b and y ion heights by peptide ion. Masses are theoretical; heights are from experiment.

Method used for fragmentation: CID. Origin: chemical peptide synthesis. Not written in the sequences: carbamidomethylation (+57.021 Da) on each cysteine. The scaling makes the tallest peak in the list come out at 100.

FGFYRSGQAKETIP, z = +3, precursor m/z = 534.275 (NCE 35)
205.097|1 (b(2))
229.155|1 (y(2))
294.174|1 (y(5)^2)
330.202|1 (y(3))
336.169|1 (b(5)^2)
352.166|1 (b(3))
379.685|1 (b(6)^2)
393.721|1 (y(7)^2)
408.195|2 (b(7)^2)
422.232|1 (y(8)^2)
459.245|1 (y(4))
472.225|3 (b(8)^2)
515.229|4 (b(4))
571.791|1 (b(10)^2)
587.340|1 (y(5))
625.330|4 (y(11)^2)
636.312|1 (b(11)^2)
658.377|1 (y(6))
671.330|2 (b(5))
686.836|4 (b(12)^2)
698.865|7 (y(12)^2)
727.375|4 (y(13)^2)
743.378|100 (b(13)^2)
758.362|1 (b(6))
786.436|1 (y(7))
815.383|2 (b(7))
843.457|1 (y(8))
930.489|1 (y(9))
943.442|1 (b(8))
1014.479|2 (b(9))
1142.574|1 (b(10))
1271.617|1 (b(11))

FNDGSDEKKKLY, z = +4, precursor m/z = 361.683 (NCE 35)
182.081|22 (y(1))
212.134|3 (y(3)^2)
227.155|37 (y(5)^3)
262.119|19 (b(2))
270.169|100 (y(6)^3)
276.181|2 (y(4)^2)
308.511|6 (y(7)^3)
340.229|55 (y(5)^2)
341.158|7 (b(9)^3)
377.146|29 (b(3))
383.856|6 (b(10)^3)
394.872|43 (y(10)^3)
404.750|17 (y(6)^2)
421.551|78 (b(11)^3)
423.260|1 (y(3))
432.886|73 (y(11)^3)
434.167|23 (b(4))
447.185|1 (b(8)^2)
462.263|84 (y(7)^2)
505.779|46 (y(8)^2)
511.233|3 (b(9)^2)
521.199|1 (b(5))
534.290|25 (y(9)^2)
551.355|2 (y(4))
575.280|1 (b(10)^2)
591.804|4 (y(10)^2)
631.822|1 (b(11)^2)
636.226|10 (b(6))
765.269|2 (b(7))

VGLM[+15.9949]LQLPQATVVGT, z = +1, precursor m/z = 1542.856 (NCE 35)
476.271|1 (y(5))
530.301|1 (b(5))
547.309|1 (y(6))
658.359|3 (b(6))
675.367|1 (y(7))
771.443|26 (b(7))
772.420|63 (y(8))
868.496|2 (b(8))
885.504|13 (y(9))
996.555|7 (b(9))
1013.563|3 (y(10))
1067.592|26 (b(10))
1126.647|2 (y(11))
1168.639|17 (b(11))
1267.708|52 (b(12))
1273.682|2 (y(12))
1366.776|100 (b(13))
1386.766|1 (y(13))
1423.798|24 (b(14))
1443.788|1 (y(14))

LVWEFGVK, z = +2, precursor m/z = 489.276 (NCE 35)
147.113|1 (y(1))
213.160|23 (b(2))
246.181|1 (y(2))
303.203|1 (y(3))
383.200|7 (y(6)^2)
399.239|2 (b(3))
432.734|1 (y(7)^2)
450.271|2 (y(4))
528.282|1 (b(4))
579.314|4 (y(5))
675.350|1 (b(5))
732.372|1 (b(6))
765.393|100 (y(6))
831.440|2 (b(7))
864.461|2 (y(7))